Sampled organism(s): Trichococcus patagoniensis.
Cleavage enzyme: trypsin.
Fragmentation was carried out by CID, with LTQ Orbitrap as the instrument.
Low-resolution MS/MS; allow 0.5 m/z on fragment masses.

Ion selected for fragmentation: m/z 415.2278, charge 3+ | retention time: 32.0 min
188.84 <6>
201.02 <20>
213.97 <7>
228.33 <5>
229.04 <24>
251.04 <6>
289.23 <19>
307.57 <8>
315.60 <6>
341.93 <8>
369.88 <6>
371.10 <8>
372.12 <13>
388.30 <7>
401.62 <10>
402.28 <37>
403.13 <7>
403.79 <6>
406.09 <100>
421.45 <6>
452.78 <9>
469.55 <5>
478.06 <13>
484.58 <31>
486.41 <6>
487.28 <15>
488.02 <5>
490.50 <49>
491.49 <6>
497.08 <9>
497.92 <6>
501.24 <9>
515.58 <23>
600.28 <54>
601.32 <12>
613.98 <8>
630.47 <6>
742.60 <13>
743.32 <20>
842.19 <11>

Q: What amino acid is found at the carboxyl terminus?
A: Arginine, i.e. R.

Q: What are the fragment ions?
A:
402.28	y3
515.58	y9²⁺
743.32	b7
289.23	y2
487.28	y8²⁺
372.12	b4 or b7²⁺
478.06	b9²⁺ or y8-H2O²⁺
842.19	b8
501.24	y4
371.10	y6-H2O²⁺
213.97	b2
403.13	y3 isotope
315.60	y5²⁺
630.47	y5

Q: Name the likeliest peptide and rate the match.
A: NVGTIEEVLNR
Probability: 99%

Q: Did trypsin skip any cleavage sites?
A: None were missed.

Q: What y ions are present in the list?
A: y2, y3, y4, y5, y8 and y9.

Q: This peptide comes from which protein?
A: ATP synthase subunit beta (atpD, A0A2T5IN88), residues 457 to 467.

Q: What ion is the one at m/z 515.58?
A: The annotation at m/z 515.58 is y9²⁺, which stands for the last 9 residues (GTIEEVLNR), charge 2+.